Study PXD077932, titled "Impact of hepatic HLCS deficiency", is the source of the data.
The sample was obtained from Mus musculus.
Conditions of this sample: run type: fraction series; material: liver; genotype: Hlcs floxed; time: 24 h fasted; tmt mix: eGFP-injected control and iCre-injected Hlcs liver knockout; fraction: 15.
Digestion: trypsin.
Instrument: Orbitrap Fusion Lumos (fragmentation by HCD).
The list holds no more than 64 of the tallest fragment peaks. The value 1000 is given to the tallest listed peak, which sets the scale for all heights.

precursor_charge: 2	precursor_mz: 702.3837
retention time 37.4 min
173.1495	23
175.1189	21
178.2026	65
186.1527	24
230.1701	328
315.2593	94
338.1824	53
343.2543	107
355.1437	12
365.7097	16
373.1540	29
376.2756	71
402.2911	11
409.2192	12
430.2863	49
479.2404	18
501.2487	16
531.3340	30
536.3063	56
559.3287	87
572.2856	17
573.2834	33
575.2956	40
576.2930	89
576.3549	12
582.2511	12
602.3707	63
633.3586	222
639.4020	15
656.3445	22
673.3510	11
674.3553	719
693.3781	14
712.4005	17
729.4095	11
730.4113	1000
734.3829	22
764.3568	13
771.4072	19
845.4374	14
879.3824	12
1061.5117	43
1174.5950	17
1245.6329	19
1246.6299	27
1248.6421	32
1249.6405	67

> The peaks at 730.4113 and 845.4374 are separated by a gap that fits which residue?
Spacing 115.0261 -> aspartate (D), residue mass 115.0269.

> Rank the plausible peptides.
1. (+229.16)-ISEDPPC(+57.02)K(+229.16) [99%]

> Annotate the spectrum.
y1 376.2756
y2 536.3063
y3 633.3586
y4 730.4113
y4^2 365.7097
y5 845.4374
y7 1061.5117
b1 343.2543
b2 430.2863
b3 559.3287
b4 674.3553
b5 771.4072
y4-H2O 712.4005
b4-H2O 656.3445
a1 315.2593
a2 402.2911
a3 531.3340
parent-H2O^2 693.3781
int. PPC(+57.02) 355.1437
tag ion 230.1701

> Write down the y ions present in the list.
y1, y2, y3, y4, y5 and y7.

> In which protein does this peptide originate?
Growth arrest-specific protein 2 (Gas2, P11862), residues 210 to 217.